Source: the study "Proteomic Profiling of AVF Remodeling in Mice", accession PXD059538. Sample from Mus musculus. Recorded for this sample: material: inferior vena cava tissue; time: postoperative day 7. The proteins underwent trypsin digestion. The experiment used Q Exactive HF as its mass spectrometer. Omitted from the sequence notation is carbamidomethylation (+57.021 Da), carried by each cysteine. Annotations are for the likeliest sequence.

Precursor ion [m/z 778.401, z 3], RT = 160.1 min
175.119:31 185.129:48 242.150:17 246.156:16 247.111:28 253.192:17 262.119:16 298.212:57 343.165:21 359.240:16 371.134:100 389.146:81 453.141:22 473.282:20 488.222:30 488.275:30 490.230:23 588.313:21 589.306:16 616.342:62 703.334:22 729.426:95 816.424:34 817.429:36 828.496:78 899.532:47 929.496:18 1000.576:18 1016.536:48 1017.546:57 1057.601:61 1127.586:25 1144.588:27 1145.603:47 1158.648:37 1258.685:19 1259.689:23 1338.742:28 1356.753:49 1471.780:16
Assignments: 371.134 is b3-H2O, 729.426 is y6, 389.146 is b3, 828.496 is y7, 616.342 is y5, 1057.601 is y10, 1356.753 is y13, 185.129 is int IA, 899.532 is y8, 1158.648 is y11, 175.119 is y1, 1338.742 is y13-H2O, 1259.689 is y12, 1000.576 is y9, 242.150 is int LQ, 262.119 is int FGG, 1471.780 is y14, 359.240 is y3, 246.156 is y2
Candidate: DSWVFGGIDPTTGTAVLQEIAR - 99%
Chemical formula: C104H161N27O34
From protein: N-acetylated-alpha-linked acidic dipeptidase 2 (Naalad2, Q9CZR2)
Species: Mus musculus
Residues whose order the peaks leave open: D1-W3, V4-I8, Q18-E19